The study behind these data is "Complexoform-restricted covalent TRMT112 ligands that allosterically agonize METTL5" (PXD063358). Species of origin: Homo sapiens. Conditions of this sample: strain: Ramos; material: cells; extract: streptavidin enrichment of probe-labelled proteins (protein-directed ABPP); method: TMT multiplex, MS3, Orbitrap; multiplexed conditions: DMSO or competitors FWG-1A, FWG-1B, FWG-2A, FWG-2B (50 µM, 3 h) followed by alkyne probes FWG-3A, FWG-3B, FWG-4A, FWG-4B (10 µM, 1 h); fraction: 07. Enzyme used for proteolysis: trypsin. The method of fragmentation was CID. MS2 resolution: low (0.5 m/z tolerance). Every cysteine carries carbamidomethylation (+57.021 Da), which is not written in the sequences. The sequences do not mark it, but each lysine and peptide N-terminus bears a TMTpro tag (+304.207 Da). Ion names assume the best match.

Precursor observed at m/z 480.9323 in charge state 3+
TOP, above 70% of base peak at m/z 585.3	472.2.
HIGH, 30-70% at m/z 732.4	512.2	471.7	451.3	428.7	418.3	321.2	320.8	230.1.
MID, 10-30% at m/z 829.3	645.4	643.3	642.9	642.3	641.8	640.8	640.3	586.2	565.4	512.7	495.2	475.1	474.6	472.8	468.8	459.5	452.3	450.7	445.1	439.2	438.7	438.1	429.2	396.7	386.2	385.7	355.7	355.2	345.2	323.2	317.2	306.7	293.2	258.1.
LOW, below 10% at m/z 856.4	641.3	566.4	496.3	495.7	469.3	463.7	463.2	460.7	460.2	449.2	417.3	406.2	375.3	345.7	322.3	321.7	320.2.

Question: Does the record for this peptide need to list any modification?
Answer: Yes. On the peptide: oxidation on M5.

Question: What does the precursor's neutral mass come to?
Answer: 1439.775 Da, where the mass equals 3 times (m/z − 1.00728).

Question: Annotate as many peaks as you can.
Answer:
mz,ion
585.3,y5
293.2,y5++
732.4,y6 +M[+15.9949]
829.3,y7 +P
463.7,y8++ +P
512.2,y9++ +P
418.3,b1 +L
856.4,b5
428.7,b5++
406.2,y7-H2O++
475.1,precursor-H2O+++
586.2,y5 isotope

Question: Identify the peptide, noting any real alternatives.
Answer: LPPPM[+15.9949]PPSER
Confidence: very strong

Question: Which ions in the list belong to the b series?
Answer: b1 and b5.

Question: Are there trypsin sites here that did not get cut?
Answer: No site was missed.